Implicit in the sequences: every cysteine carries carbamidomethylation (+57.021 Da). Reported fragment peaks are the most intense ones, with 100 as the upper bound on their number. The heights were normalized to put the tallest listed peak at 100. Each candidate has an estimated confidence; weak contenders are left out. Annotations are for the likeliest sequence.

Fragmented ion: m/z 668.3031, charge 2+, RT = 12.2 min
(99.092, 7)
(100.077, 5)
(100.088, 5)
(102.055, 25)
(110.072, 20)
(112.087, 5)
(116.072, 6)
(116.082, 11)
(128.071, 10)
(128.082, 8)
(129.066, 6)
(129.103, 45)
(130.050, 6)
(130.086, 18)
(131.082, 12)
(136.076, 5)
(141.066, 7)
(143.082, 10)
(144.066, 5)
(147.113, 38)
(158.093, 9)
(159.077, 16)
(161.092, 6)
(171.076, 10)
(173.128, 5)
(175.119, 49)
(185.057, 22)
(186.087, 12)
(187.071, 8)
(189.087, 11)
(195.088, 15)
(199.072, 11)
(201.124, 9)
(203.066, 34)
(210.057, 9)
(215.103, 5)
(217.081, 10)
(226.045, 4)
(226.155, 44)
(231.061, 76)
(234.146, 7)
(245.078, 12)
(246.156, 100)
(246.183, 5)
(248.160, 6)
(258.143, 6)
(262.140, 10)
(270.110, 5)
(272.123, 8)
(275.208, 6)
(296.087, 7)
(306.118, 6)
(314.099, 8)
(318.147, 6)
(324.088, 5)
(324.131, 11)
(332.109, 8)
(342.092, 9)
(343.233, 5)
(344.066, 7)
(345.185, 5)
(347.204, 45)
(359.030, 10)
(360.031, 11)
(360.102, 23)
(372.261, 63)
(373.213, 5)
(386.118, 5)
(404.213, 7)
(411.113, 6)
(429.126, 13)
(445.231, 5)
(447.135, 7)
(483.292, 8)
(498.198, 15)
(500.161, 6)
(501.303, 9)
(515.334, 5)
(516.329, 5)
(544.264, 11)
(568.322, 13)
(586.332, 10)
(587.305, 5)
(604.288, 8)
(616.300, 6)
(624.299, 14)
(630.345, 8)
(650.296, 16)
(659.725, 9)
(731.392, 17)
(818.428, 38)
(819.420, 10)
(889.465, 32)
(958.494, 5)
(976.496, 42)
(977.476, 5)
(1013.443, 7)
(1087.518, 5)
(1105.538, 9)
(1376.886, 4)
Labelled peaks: {"b_2": 231.061, "y_3": 372.261, "y_1-H2O": 129.103, "y_9": 976.496, "y_1": 147.113, "y_7": 818.428, "a_2": 203.066, "y_8": 889.465, "imm E": 102.055, "b_3": 360.102, "y_1-NH3": 130.086, "y_6": 731.392, "b_4-H2O": 429.126, "y_10-H2O++": 544.264, "y_4": 501.303, "y_10": 1105.538, "b_3-H2O": 342.092, "a_3": 332.109, "y_5": 630.345, "y_4-H2O": 483.292, "b_4": 447.135, "y_2": 275.208, "b_5-H2O": 500.161, "y_10-H2O": 1087.518, "y_8++": 445.231, "y_9-H2O": 958.494}
Peptide: DDESASTEEPKK (high)
Chemical formula: C53H86N14O26
Mass error: +5.9 ppm
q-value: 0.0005
Order not shown by the fragments: none

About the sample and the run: Species in the dataset: Caenorhabditis elegans and Homo sapiens. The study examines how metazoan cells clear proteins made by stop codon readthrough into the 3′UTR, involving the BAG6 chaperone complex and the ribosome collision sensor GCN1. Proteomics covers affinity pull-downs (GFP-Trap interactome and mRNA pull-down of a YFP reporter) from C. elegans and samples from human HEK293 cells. Enzyme used for proteolysis: trypsin. Measured on Q Exactive HF (HCD).